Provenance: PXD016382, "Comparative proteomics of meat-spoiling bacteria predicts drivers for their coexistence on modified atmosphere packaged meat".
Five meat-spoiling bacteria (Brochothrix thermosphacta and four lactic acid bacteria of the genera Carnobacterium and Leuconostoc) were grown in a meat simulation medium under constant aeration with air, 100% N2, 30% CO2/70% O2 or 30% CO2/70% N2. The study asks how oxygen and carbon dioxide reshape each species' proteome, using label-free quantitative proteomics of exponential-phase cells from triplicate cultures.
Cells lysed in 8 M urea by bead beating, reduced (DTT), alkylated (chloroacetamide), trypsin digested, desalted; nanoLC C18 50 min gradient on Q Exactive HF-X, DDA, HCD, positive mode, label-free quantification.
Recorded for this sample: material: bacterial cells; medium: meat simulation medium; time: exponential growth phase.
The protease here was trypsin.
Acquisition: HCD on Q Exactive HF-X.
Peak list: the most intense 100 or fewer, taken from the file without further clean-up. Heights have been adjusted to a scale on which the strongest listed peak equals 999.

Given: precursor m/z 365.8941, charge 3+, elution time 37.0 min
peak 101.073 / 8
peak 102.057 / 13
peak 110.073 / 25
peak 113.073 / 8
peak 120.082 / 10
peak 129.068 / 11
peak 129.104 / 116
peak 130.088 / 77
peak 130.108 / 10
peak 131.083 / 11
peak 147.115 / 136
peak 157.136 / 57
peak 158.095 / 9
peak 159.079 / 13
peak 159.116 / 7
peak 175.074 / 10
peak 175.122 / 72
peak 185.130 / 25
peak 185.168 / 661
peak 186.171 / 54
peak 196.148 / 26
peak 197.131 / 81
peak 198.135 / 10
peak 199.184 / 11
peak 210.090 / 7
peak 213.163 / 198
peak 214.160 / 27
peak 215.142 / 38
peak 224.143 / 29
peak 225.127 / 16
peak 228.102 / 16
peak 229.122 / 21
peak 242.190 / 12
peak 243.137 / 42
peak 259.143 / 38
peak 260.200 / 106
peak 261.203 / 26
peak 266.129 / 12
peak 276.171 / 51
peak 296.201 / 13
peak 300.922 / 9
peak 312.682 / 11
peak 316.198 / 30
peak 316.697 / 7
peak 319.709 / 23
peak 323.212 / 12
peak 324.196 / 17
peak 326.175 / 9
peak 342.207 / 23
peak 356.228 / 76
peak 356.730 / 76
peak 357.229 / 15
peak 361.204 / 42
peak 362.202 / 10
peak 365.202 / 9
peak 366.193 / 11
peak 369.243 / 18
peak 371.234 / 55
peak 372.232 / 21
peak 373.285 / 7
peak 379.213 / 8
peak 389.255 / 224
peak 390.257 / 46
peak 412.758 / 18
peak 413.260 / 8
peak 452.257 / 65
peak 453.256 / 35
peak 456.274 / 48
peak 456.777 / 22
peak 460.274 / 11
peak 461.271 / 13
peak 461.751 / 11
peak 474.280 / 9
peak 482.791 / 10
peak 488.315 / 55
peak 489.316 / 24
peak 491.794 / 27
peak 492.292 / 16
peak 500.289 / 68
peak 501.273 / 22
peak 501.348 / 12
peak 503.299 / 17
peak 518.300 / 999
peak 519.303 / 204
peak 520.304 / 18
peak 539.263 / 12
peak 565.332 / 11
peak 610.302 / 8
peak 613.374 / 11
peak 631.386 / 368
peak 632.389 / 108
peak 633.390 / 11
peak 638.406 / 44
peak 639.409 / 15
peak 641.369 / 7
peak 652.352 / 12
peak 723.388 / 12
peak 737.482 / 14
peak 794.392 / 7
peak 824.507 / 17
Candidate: LASSVHQLLK
Confidence: 90%
Mods: none | Theoretical neutral mass: 1094.6448 Da | Matched intensity: 17% | Backbone bonds with an ion: 9 of 9 | Observed mass: 1094.660 Da
Annotated peaks: {"101.073": "immonium Q", "110.073": "immonium H", "129.104": "y1-H2O", "130.088": "y1-NH3", "130.108": "y1-H2O M+1", "147.115": "y1", "157.136": "a2", "185.130": "b2", "242.190": "y2-H2O", "260.200": "y2", "261.203": "y2 M+1", "319.709": "y5++", "362.202": "b7++", "369.243": "y6++", "373.285": "y3", "412.758": "y7++", "413.260": "y7++ M+1", "456.274": "y8++", "456.777": "y8++ M+1", "482.791": "y9-H2O++", "491.794": "y9++", "492.292": "y9++ M+1", "501.348": "y4", "638.406": "y5", "639.409": "y5 M+1", "723.388": "b7", "737.482": "y6", "824.507": "y7"}